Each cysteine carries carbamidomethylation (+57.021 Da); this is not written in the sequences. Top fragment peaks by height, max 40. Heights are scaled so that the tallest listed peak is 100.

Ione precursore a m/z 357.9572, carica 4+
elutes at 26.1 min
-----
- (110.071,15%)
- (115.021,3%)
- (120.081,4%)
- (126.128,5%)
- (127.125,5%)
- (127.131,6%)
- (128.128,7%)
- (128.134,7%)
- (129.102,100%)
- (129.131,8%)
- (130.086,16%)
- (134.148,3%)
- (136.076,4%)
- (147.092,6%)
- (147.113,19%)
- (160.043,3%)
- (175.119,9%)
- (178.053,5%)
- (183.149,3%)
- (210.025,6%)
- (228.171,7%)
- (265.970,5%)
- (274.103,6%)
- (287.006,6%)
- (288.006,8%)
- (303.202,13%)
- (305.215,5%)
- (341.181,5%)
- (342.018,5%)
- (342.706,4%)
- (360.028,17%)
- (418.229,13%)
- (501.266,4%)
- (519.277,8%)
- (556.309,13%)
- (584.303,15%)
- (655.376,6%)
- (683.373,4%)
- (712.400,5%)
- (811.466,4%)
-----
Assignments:
y_1 +K 147.113
y_3 +GV 303.202
y_4 +D 418.229
y_5 +T 519.277
b_2 +VK 228.171
b_6 655.376
b_7 +G 712.400
b_8 +V 811.466
y_1-18 129.102
y_1-17 130.086
y_5-18 501.266
internal TDG 274.103
internal KPD 341.181
internal PDKSGV 584.303
Peptide call: VKPDKSGVVTDGVK
How sure: 0.99
Alternative assignments: none in contention
Molecular formula: C62H109N17O21
Calculated monoisotopic mass: 1427.7984 Da
Bonds covered: 8 of 13
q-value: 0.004
Precursor neutral mass: 1427.800 Da
Order not fixed by the main ion series: V1-K2, P3-S6, G12-V13

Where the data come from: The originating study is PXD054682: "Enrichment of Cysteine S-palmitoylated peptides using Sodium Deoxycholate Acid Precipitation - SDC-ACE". The study's record names Acyrthosiphon pisum and Mus musculus. Digestion enzyme: trypsin. Fragmentation was carried out by HCD.